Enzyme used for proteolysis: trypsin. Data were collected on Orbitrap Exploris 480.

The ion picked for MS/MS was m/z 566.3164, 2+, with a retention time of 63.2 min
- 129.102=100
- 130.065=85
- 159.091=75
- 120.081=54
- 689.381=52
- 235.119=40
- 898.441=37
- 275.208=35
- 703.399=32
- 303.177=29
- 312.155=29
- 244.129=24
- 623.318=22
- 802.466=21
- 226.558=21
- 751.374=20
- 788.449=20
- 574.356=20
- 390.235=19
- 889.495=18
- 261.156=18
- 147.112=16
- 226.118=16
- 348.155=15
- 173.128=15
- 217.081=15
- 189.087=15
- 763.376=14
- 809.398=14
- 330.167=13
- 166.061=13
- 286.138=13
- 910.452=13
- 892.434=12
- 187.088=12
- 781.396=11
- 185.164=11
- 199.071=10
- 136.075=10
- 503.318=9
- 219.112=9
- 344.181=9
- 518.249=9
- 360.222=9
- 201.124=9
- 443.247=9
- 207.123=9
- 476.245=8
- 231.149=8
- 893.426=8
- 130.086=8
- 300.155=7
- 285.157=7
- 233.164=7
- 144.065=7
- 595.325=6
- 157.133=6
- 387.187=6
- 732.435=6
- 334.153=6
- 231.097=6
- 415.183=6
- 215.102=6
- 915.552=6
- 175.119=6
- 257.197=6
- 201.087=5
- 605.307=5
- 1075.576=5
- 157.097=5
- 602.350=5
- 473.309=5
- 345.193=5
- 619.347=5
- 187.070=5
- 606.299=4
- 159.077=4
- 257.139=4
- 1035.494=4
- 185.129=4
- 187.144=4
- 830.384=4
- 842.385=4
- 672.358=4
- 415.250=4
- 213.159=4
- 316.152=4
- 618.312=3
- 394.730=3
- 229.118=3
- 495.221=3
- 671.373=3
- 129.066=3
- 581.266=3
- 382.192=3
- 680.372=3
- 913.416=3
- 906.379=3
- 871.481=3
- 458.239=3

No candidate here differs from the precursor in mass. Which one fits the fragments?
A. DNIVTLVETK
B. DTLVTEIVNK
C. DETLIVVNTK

Answer: B (DTLVTEIVNK). In terms of matched b and y ions, the counts are 1 for A, 11 for B and 2 for C.

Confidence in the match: 0.99
Assigned peaks:
mz,ion
129.102,y1-H2O
130.086,y1-NH3
147.112,y1
189.087,a2
199.071,b2-H2O
217.081,b2
244.129,y2-NH3
261.156,y2
312.155,b3-H2O
330.167,b3
360.222,y3
473.309,y4
602.350,y5
703.399,y6
802.466,y7
871.481,b8
915.552,y8